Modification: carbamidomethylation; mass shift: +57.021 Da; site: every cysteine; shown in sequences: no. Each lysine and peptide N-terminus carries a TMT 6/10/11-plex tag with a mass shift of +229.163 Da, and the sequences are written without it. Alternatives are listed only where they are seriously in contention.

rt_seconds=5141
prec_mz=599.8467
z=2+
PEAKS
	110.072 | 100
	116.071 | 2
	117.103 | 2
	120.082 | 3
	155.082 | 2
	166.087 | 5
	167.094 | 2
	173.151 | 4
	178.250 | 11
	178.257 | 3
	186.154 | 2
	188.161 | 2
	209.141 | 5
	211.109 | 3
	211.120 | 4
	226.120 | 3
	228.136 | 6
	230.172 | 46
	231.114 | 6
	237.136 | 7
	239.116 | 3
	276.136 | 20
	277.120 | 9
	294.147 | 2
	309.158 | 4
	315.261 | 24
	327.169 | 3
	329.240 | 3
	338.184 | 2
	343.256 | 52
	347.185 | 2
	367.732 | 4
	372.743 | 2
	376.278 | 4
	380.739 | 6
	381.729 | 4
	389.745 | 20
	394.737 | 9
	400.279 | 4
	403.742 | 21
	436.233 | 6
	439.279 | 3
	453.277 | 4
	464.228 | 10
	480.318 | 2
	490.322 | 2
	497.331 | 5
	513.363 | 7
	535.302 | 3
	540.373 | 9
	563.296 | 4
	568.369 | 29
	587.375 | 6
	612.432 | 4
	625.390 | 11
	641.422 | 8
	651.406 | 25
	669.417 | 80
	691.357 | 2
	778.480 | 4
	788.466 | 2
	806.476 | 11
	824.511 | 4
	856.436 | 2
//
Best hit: IPGATHVQF
ID confidence: very high
Mods: only the fixed ones
Chemical formula: C53[13C]4H88N13[15N]O14
Monoisotopic mass: 1197.6709 Da
Error: +6.6 ppm
Intensity explained: 79%
Cleavages seen: 7 of 8
Taxon: Desulfitobacterium hafniense
Residues whose order the peaks leave open: P2-G3
Peak assignments:
* 166.087 = y1
* 294.147 = y2
* 856.436 = y8
* 343.256 = b1
* 497.331 = b3
* 568.369 = b4
* 669.417 = b5
* 806.476 = b6
* 403.742 = b6++
* 453.277 = b7++
* 276.136 = y2-H2O
* 277.120 = y2-NH3
* 651.406 = b5-H2O
* 788.466 = b6-H2O
* 394.737 = b6-H2O++
* 315.261 = a1
* 540.373 = a4
* 641.422 = a5
* 778.480 = a6
* 155.082 = int(PG)
* 209.141 = int(HV-CO)
* 211.120 = int(TH-CO)
* 226.120 = int(PGA)
* 228.136 = int(VQ)
* 237.136 = int(HV)
* 239.116 = int(TH)
* 327.169 = int(PGAT)
* 338.184 = int(THV)
* 464.228 = int(PGATH)
* 563.296 = int(PGATHV)
* 110.072 = imm H
* 120.082 = imm F
* 230.172 = cleaved tag

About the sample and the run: Organism of origin: Desulfitobacterium hafniense DCB-2. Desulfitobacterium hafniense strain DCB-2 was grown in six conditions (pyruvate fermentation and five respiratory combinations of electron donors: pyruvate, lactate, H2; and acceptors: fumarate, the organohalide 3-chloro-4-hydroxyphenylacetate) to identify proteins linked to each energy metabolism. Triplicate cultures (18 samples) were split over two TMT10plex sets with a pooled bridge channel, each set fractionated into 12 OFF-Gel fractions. Sample conditions: strain: DCB-2; material: cells; extract: OFF-Gel peptide fraction; fraction: 09. The digest was prepared with trypsin. Instrument: Orbitrap Fusion Lumos (fragmentation by HCD).